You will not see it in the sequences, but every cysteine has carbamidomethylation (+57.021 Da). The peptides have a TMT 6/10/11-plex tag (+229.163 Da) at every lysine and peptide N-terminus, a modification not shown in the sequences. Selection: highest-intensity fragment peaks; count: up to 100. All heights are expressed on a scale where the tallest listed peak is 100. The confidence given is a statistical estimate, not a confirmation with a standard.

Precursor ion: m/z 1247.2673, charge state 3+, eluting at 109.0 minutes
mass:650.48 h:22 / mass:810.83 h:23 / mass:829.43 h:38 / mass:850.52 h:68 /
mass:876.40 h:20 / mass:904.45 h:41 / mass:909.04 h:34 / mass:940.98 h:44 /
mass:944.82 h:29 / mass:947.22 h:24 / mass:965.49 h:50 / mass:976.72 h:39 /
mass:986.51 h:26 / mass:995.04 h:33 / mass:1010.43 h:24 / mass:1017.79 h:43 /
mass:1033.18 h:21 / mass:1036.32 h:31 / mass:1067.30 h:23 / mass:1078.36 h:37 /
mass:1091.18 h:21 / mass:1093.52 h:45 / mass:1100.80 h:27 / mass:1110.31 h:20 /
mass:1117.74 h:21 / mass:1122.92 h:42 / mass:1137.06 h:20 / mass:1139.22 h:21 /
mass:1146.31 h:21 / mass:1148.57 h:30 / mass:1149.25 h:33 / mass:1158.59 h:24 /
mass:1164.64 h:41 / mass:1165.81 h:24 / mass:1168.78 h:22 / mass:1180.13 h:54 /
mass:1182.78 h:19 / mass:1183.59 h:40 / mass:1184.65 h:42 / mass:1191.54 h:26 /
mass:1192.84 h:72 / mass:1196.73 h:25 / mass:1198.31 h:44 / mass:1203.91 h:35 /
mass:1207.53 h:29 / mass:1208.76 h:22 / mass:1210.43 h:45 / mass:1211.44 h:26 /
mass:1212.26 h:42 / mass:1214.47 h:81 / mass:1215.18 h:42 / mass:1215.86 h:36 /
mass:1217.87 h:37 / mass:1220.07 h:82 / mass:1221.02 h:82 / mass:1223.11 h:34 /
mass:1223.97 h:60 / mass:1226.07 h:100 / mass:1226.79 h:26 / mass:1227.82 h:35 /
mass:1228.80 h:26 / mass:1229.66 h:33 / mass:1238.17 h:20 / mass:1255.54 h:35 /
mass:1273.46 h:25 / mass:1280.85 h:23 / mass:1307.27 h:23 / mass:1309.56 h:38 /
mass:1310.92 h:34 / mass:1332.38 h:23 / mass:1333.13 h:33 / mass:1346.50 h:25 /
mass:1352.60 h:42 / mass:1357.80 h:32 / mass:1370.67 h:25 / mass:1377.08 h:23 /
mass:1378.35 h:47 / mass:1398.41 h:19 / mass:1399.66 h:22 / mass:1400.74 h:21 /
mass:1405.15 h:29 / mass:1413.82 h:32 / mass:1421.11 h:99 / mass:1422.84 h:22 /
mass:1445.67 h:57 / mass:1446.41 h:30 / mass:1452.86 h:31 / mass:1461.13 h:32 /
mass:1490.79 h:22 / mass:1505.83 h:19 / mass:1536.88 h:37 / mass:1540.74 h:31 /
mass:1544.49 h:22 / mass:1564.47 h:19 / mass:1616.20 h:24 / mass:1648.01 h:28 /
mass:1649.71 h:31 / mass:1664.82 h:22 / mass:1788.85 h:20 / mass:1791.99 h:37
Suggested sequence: TDTKPVQM[+15.9949]MNMEATFCMGNIDSINCK
Confidence: 45%
Other contenders: TDTKPVQMM[+15.9949]NMEATFCMGNIDSINCK [40%]; TDTKPVQMMNM[+15.9949]EATFCMGNIDSINCK [10%]
Localization is not certain.
Species: Homo sapiens | Precursor neutral mass: 3738.780 Da
Fragment ions, assuming the first: 650.48 [y3], 850.52 [y5], 904.45 [b4], 940.98 [b12++], 965.49 [y6], 976.72 [b13++], 995.04 [y15++], 1078.36 [y7], 1100.80 [b15++ or b6], 1117.74 [y17++], 1192.84 [y8], 1445.67 [b21++], 1540.74 [y11], 1648.01 [y24++], 1788.85 [y13]

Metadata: Organism: Homo sapiens. Experimental condition: fraction: 17. Digest: trypsin. Setup: Orbitrap Fusion Lumos, CID. Fragment tolerance: 0.5 m/z.